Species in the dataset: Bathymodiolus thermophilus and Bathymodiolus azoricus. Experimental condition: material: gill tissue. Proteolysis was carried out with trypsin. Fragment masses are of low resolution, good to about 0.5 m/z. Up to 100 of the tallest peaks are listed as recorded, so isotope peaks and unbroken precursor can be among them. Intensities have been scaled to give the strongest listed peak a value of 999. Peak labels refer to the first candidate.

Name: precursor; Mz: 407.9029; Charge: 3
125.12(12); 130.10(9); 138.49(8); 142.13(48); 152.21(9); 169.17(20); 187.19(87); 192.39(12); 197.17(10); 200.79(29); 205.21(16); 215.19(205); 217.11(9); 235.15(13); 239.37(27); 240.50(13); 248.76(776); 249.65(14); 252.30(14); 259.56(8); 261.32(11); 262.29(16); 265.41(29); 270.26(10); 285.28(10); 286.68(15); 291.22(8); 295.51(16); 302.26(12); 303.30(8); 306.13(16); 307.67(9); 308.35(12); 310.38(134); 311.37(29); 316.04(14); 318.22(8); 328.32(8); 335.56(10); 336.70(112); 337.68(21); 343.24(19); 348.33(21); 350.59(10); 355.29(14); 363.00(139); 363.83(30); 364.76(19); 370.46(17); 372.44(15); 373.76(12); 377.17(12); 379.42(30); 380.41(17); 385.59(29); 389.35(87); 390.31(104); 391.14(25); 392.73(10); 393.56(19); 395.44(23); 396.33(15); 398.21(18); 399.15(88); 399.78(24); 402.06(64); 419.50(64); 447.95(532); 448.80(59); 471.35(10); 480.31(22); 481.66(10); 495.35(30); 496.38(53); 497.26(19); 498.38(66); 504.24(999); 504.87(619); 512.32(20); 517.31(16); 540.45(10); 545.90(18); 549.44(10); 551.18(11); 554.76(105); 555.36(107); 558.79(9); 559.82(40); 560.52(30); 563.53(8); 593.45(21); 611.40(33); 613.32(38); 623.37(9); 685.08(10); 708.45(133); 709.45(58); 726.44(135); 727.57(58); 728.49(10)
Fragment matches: {"187.19": "a2", "215.19": "b2", "248.76": "y4²⁺", "336.70": "y9³⁺", "363.00": "y6²⁺", "399.15": "y3", "419.50": "y7²⁺", "447.95": "y8²⁺", "480.31": "b5-H2O", "496.38": "y4", "497.26": "y4 M+1", "498.38": "b5", "504.24": "y9²⁺", "554.76": "y10²⁺", "708.45": "b7-H2O", "709.45": "b7-H2O M+1", "726.44": "b7", "727.57": "b7 M+1"}
ID: LTLGLLDPHSR
Assignment confidence: firm, 99%
Lower-ranked matches: none
Chemical formula: C54H92N16O16
Theoretical neutral mass: 1220.6877 Da
Error: -0.7 ppm
Matched intensity: 60%
Cleavages seen: 7 of 10
Neutral mass: 1220.687 Da
Residues the ladder does not order: L6-D7, H9-R11